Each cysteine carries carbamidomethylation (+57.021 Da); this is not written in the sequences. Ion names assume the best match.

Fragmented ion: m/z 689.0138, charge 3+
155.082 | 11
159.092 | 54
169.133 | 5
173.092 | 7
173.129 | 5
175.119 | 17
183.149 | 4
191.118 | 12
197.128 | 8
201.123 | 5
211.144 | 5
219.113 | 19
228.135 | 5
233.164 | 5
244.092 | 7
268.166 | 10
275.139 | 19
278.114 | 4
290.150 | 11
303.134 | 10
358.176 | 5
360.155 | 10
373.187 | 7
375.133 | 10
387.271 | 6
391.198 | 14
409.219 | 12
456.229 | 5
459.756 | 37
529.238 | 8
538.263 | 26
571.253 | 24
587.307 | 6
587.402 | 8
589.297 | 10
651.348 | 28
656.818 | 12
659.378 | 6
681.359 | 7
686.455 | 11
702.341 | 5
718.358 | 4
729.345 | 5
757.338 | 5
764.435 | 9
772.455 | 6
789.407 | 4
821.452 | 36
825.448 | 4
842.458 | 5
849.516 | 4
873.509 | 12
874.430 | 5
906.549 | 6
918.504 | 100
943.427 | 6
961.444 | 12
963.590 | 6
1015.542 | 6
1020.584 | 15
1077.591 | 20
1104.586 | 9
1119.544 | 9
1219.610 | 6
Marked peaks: y(1) +R (175.119) | y(3) +AY (409.219) | y(4) +E (538.263) | y(5) +I (651.348) | y(6) +L (764.435) | y(7) +G (821.452) | y(8) +P (918.504) | y(8)^2 (459.756) | y(9) +W (1104.586) | y(10) +D (1219.610) | b(2) +FA (219.113) | b(3) +A (290.150) | b(4) +T (391.198) | b(7) +PVM (718.358) | b(9) +QD (961.444) | b(4)-H2O (373.187) | b(9)-H2O (943.427) | a(2) (191.118) | PG internal (155.082) | PV-CO internal (169.133) | AT internal (173.092) | PV internal (197.128) | QD internal (244.092) | PGL internal (268.166) | MQD internal (375.133) | PVMQ internal (456.229) | PVMQD internal (571.253) | PVMQDW internal (757.338) | W immonium (159.092)
Suggested sequence: FAATPVMQDWPGLIEAYR
Probability correct: 99%
Chemical formula: C96H141N23O26S; Share of listed intensity explained: 66%; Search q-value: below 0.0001; Measured neutral mass: 2064.020 Da; Order not shown by the fragments: F1-A2, P5-M7, A16-Y17

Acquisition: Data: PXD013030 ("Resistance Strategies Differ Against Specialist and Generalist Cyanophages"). Proteolysis was carried out with trypsin. MS2 spectra: HCD, acquired on Q Exactive.